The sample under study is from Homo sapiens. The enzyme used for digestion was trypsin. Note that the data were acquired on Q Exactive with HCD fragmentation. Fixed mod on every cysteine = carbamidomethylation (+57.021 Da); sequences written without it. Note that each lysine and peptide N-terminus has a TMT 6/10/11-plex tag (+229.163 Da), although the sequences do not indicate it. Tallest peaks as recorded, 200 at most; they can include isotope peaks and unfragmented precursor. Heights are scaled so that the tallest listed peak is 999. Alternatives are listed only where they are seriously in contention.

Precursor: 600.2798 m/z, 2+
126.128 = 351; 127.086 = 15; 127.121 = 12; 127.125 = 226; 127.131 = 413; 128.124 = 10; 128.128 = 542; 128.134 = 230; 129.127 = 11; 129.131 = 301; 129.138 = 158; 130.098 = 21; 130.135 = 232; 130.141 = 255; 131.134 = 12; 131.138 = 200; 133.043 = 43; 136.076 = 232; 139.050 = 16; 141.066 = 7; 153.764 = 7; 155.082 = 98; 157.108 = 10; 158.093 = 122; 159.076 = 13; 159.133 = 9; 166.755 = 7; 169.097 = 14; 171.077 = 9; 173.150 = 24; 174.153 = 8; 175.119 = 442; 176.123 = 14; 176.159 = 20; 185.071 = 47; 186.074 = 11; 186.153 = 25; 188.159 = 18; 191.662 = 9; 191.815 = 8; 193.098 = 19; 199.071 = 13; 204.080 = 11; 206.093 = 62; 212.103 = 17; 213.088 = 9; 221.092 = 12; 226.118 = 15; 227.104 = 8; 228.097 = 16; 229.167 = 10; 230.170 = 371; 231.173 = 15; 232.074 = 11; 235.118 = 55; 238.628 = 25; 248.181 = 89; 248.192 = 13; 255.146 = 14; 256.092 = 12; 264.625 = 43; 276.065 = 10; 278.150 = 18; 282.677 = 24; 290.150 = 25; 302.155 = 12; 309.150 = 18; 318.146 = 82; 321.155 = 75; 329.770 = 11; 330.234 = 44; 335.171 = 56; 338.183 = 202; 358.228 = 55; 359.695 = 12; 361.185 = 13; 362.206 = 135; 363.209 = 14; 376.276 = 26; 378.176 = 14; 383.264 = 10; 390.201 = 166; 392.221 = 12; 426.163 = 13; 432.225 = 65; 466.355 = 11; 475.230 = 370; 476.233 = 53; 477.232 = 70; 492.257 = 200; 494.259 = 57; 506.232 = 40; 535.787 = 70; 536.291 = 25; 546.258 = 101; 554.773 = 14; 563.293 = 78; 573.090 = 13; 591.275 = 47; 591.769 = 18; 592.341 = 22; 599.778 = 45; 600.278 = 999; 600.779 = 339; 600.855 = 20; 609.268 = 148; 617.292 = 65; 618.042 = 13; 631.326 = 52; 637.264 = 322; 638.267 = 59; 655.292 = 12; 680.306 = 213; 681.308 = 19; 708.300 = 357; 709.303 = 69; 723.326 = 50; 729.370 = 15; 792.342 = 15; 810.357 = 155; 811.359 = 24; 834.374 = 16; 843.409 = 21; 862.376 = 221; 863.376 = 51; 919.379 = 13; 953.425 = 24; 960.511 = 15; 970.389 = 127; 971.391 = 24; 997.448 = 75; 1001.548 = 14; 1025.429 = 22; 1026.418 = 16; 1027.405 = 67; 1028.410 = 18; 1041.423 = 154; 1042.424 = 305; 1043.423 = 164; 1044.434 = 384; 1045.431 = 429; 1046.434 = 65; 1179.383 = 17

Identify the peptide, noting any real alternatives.
CSCAPGYR [high]

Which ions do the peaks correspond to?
{"126.128": "tag reporter", "127.086": "int. PG-CO", "127.121": "tag reporter", "127.125": "tag reporter", "127.131": "tag reporter", "128.124": "tag reporter", "128.128": "tag reporter", "128.134": "tag reporter", "129.127": "tag reporter", "129.131": "tag reporter", "129.138": "tag reporter", "130.135": "tag reporter", "130.141": "tag reporter", "131.134": "tag reporter", "131.138": "tag reporter", "133.043": "Imm-C(cam)", "136.076": "Imm-Y", "155.082": "int. PG", "157.108": "y1-H2O", "158.093": "y1-NH3", "169.097": "int. AP", "175.119": "y1", "176.123": "y1 isotope", "193.098": "int. GY-CO", "204.080": "int. CA-CO", "221.092": "int. GY", "226.118": "int. APG", "230.170": "cleaved tag", "231.173": "cleaved tag isotope", "232.074": "int. CA", "318.146": "int. PGY", "321.155": "y2-NH3", "338.183": "y2", "362.206": "a1", "363.209": "a1 isotope", "378.176": "y3-NH3", "390.201": "b1", "475.230": "y4-NH3", "476.233": "y4-NH3 isotope", "477.232": "b2", "492.257": "y4", "563.293": "y5", "591.275": "prec-H2O++", "591.769": "prec-NH3++", "600.278": "prec++", "600.779": "prec++ isotope", "609.268": "a3", "637.264": "b3", "638.267": "b3 isotope", "680.306": "a4", "681.308": "a4 isotope", "708.300": "b4", "709.303": "b4 isotope", "723.326": "y6", "792.342": "y7-H2O", "810.357": "y7", "811.359": "y7 isotope", "862.376": "b6", "863.376": "b6 isotope"}

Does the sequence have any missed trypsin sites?
None.

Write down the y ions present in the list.
y1, y2, y4, y5, y6 and y7.

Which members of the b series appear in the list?
b1, b2, b3, b4 and b6.

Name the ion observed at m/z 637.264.
Peak at m/z 637.264, assigned b3: the first 3 residues (CSC), charge 1+.